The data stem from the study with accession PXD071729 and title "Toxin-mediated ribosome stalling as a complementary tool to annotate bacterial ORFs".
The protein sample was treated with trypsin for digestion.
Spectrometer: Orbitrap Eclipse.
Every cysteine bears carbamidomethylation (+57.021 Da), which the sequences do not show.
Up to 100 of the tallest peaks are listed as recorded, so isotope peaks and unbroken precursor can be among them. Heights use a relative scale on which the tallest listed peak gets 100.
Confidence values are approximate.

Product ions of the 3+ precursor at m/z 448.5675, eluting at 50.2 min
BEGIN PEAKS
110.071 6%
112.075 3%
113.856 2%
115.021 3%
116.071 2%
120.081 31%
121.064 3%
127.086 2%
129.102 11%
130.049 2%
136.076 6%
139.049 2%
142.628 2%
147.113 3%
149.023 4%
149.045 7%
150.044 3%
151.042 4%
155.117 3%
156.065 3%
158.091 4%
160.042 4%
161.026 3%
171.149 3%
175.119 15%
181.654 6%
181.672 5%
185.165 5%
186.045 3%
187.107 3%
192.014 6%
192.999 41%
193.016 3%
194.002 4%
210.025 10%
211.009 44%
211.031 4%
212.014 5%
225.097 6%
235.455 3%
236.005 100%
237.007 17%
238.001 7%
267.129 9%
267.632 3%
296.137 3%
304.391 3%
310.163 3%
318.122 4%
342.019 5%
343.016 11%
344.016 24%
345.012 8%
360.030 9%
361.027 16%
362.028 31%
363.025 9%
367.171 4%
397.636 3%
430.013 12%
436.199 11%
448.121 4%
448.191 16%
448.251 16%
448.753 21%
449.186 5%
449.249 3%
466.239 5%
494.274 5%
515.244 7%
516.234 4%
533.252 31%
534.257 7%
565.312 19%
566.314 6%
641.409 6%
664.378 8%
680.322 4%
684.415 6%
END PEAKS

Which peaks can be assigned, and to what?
[(175.12, "y1"), (436.20, "y3"), (533.25, "y4"), (267.13, "y4²⁺"), (680.32, "y5"), (494.27, "b5"), (565.31, "b6"), (664.38, "b7"), (158.09, "y1-NH3"), (318.12, "y2-NH3"), (515.24, "y4-H2O"), (171.15, "a2"), (296.14, "SHA internal"), (367.17, "SHAA internal"), (110.07, "H immonium"), (120.08, "F immonium"), (267.63, "y4²⁺ iso1"), (534.26, "y4 iso1"), (566.31, "b6 iso1")]

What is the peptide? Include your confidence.
VVSHAAVFPTCR
Posterior probability: 0.99

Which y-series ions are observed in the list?
y1, y3, y4 and y5.

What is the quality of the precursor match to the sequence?
The m/z should be 448.5678 in theory, so the error is -0.7 ppm.

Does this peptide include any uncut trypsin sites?
Zero.

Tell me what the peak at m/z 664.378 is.
You are looking at b7 at m/z 664.378, which corresponds to the first 7 residues (VVSHAAV), charge 1+.